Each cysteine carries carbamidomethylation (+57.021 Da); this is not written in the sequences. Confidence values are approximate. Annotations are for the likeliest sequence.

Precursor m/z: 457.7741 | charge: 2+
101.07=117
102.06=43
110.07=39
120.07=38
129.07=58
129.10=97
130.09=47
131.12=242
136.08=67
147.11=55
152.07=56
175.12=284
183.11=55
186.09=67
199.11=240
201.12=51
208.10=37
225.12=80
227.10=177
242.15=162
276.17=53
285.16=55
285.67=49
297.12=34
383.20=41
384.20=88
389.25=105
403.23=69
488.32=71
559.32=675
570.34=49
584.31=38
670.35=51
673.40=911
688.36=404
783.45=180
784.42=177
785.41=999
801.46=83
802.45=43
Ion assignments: y1 +R 175.12, y2 +T 276.17, y3 +L 389.25, y4 +V 488.32, y6 +GQ 673.40, y7 +Q 801.46, b2 +LQ 242.15, y7-H2O 783.45, b2-NH3 225.12, internal GQV 285.16, immonium Q 101.07
Match: LQGQVLTR (99%)
Error: -0.9 ppm
Intensity explained: 34%
Bond coverage: 6 of 7
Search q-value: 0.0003
Observed mass: 913.534 Da
Order taken from the database: G3-Q4

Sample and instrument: The sample was taken from Danio rerio. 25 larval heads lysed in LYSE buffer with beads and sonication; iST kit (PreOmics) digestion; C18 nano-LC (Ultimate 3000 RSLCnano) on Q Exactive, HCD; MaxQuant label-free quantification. Conditions of this sample: material: larval heads. The digest was prepared with trypsin. The mass spectrometer was Q Exactive. Fragment peaks have been charge-reduced to 1+ wherever their charge could be determined.